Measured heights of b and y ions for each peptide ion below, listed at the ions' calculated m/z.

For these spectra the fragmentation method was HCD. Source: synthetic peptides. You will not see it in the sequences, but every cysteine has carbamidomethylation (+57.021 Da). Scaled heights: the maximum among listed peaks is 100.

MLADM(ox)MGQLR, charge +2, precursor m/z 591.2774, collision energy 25
175.119 10 y1
245.132 53 b2
288.203 8 y2
316.169 15 b3
376.183 5 y6^2+
416.262 3 y3
431.196 7 b4
433.697 5 y7^2+
469.215 27 y8^2+
473.283 23 y4
525.757 22 y9^2+
578.231 4 b5
604.324 17 y5
709.272 3 b6
751.359 17 y6
866.386 38 y7
894.352 2 b8
937.423 100 y8
1007.436 2 b9
1050.507 10 y9

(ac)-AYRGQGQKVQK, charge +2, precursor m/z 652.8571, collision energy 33
147.113 25 y1
275.171 52 y2
374.240 33 y3
433.219 22 b3
466.241 3 b8^2+
490.241 7 b4
502.335 10 y4
515.775 87 b9^2+
579.804 43 b10^2+
618.299 35 b5
675.321 16 b6
687.415 5 y6
803.379 100 b7
872.495 10 y8
931.474 92 b8
1030.543 74 b9
1158.601 8 b10

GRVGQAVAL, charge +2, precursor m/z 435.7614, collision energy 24
132.102 27 y1
203.139 60 y2
285.161 9 b6^2+
302.207 2 y3
334.696 21 b7^2+
370.220 13 b4
498.278 4 b5
569.315 39 b6
668.384 100 b7
739.421 48 b8

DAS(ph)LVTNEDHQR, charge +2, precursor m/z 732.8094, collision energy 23
175.119 8 y1
303.178 11 y2
354.070 4 b3
440.236 17 y3
450.202 4 y7^2+
467.154 9 b4
499.736 7 y8^2+
555.263 9 y4
556.278 33 y9^2+
566.222 18 b5
639.777 32 y10^2+
675.296 69 y11^2+
798.349 22 y6
899.397 100 y7
998.465 36 y8
1111.549 5 y9
1162.441 5 b10
1290.500 6 b11

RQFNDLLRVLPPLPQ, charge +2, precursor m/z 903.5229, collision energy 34
147.076 11 y1
244.129 100 y2
522.291 11 b8^2+
551.319 89 y5
628.367 11 b10^2+
661.305 78 b5
781.962 33 b13^2+
1145.740 56 y10

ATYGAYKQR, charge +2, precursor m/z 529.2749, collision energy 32
173.092 15 b2
175.119 17 y1
303.178 9 y2
333.190 6 y5^2+
361.701 27 y6^2+
393.177 3 b4
431.272 13 y3
443.233 60 y7^2+
493.756 28 y8^2+
594.336 33 y4
665.373 21 y5
722.394 100 y6
885.458 62 y7

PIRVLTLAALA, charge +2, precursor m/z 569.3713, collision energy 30
203.139 26 y2
211.144 1 b2
274.176 2 y3
340.726 5 b6^2+
367.245 3 b3
397.268 18 b7^2+
432.787 57 b8^2+
468.305 25 b9^2+
524.847 2 b10^2+
579.398 4 b5
793.529 13 b7
864.567 34 b8
935.604 100 b9
1048.688 1 b10

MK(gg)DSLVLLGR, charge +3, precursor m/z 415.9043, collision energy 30
175.119 25 y1
229.658 5 y4^2+
232.140 26 y2
345.224 66 y3
458.309 100 y4
489.213 7 b3
557.377 26 y5
576.245 4 b4
689.329 26 b5
788.397 18 b6

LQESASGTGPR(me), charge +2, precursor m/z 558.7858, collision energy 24
242.150 57 b2
286.187 1 y2
343.209 6 y3
371.193 15 b3
438.215 1 y9^2+
444.257 2 y4
458.225 4 b4
501.278 11 y5
502.244 12 y10^2+
529.262 4 b5
588.310 22 y6
616.294 2 b6
659.347 13 y7
746.379 33 y8
875.422 100 y9
1003.480 1 y10

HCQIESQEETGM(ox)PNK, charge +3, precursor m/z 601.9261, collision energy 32
147.113 8 y1
261.156 9 y2
270.123 8 b4^2+
298.097 37 b2
332.160 7 y6^2+
334.645 18 b5^2+
358.208 100 y3
378.161 11 b6^2+
426.155 43 b3
442.190 1 b7^2+
505.244 8 y4
506.711 11 b8^2+
539.240 91 b4
562.265 43 y5
650.267 5 b11^2+
663.313 63 y6
668.282 98 b5
755.314 22 b6
792.356 45 y7
883.373 29 b7
921.398 38 y8
1012.415 19 b8
1049.457 3 y9
1136.489 6 y10
1141.458 5 b9